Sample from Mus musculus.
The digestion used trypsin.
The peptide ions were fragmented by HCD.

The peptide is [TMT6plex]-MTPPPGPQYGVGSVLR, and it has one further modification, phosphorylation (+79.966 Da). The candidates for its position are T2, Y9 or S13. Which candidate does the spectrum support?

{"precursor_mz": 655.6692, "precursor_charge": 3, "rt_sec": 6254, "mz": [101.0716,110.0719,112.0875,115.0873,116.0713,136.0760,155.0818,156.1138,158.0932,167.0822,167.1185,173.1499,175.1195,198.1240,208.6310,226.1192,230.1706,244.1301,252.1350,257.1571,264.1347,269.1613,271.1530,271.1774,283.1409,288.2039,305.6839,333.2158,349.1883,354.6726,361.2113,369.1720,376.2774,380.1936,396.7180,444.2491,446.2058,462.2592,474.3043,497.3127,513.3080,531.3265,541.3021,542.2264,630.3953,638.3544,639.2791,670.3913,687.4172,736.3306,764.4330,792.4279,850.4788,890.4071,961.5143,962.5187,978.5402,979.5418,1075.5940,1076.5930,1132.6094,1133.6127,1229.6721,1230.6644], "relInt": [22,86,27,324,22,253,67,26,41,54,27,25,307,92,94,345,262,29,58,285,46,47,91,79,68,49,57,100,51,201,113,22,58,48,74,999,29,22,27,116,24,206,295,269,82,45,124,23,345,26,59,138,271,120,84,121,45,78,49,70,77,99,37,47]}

The signal assigned to b2 at 542.2264, b3 at 639.2791 and y8 at 850.4788 is compatible with T2 and not with Y9. Evidence: b2 at 542.2264, y7 at 687.4172 and y8 at 850.4788. Fits T2. Does not fit S13. Site = T2; peptide = [TMT6plex]-MT[Phospho]PPPGPQYGVGSVLR.

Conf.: 99%
Matched peaks:
101.0716,immonium Q
112.0875,immonium R-NH3
136.0760,immonium Y
155.0818,internal PG
158.0932,y1-NH3
175.1195,y1
198.1240,internal PQ-CO
226.1192,internal PQ
230.1706,whole tag
244.1301,internal VGS
252.1350,internal PPG
271.1774,y2-NH3
283.1409,internal GPQ
288.2039,y2
333.2158,a1
349.1883,internal PPPG
361.2113,b1
380.1936,internal PGPQ
444.2491,b2-H3PO4
446.2058,internal GPQY
474.3043,y4
531.3265,y5
541.3021,b3-H3PO4
542.2264,b2
630.3953,y6
638.3544,b4-H3PO4
639.2791,b3
670.3913,y7-NH3
687.4172,y7
736.3306,b4
792.4279,b6-H3PO4
850.4788,y8
890.4071,b6
961.5143,y9-NH3
978.5402,y9
1075.5940,y10
1132.6094,y11
1133.6127,y11 13C
1229.6721,y12